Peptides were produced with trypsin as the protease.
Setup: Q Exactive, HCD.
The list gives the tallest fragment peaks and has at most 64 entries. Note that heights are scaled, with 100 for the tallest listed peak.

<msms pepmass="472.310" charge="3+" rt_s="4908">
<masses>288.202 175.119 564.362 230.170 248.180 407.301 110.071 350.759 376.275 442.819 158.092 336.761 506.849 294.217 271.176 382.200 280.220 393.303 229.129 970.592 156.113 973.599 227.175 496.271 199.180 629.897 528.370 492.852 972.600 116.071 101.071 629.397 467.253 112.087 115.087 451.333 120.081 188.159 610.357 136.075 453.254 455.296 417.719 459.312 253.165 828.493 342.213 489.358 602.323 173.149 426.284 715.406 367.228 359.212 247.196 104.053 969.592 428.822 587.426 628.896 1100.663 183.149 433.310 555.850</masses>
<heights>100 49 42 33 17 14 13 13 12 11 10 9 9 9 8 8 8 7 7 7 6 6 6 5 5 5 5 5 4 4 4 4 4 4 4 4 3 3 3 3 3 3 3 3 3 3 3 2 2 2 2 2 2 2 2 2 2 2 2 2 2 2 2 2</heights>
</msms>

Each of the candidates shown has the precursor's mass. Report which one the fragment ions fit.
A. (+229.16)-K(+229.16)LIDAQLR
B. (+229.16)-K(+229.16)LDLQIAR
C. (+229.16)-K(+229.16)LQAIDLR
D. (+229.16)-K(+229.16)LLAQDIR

Answer: D ((+229.16)-K(+229.16)LLAQDIR). Looking at matched b and y ions, we get 10 for A, 6 for B, 9 for C and 12 for D.

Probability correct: 0.99
Fragment matches: imm Q at 101.071 | imm R-NH3 at 112.087 | y1-NH3+ at 158.092 | y1+ at 175.119 | int(LL-CO) at 199.180 | int(LL) at 227.175 | tag ion at 230.170 | y2-NH3+ at 271.176 | y2+ at 288.202 | b1++ at 294.217 | b2++ at 350.759 | b3++ at 407.301 | b4++ at 442.819 | b5++ at 506.849 | b6-NH3++ at 555.850 | b6++ at 564.362 | b1+ at 587.426 | y5+ at 602.323 | y6+ at 715.406 | y7+ at 828.493